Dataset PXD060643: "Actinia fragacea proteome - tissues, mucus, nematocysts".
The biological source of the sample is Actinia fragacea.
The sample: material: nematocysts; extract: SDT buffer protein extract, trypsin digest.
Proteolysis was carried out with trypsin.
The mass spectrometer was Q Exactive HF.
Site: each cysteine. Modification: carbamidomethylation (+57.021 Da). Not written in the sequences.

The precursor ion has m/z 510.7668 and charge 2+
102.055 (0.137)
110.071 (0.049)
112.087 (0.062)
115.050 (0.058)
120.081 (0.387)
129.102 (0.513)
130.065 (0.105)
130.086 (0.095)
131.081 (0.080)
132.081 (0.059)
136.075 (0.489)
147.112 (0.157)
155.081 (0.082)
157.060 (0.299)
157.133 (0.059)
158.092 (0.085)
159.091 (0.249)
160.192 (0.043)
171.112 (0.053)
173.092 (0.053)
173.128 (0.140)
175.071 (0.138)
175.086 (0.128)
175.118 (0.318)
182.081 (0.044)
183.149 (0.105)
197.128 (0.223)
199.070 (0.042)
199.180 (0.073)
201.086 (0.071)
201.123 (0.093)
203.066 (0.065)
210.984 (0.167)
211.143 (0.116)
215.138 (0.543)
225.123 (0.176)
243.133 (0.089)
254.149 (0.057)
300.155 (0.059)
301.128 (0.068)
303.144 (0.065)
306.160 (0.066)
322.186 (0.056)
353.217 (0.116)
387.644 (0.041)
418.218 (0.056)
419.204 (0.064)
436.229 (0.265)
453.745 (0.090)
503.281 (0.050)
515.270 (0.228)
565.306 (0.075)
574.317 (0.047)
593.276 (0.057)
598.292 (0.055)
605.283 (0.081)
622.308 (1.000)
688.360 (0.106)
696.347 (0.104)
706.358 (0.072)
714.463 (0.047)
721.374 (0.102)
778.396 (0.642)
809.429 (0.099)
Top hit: ELGVWNFR (99%)
Elemental formula: C48H69N13O12
Explained intensity: 48%
Bond coverage: 6 of 7
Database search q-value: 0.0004
Measured neutral mass: 1019.519 Da
Identified fragments: 175.118 y1 | 322.186 y2 | 436.229 y3 | 622.308 y4 | 721.374 y5 | 778.396 y6 | 243.133 b2 | 300.155 b3 | 158.092 y1-NH3 | 418.218 y3-H2O | 419.204 y3-NH3 | 605.283 y4-NH3 | 303.144 y4-NH3²⁺ | 225.123 b2-H2O | 102.055 a1 | 215.138 a2 | 171.112 internal-LG | 301.128 internal-WN | 112.087 imm R-NH3 | 120.081 imm F | 159.091 imm W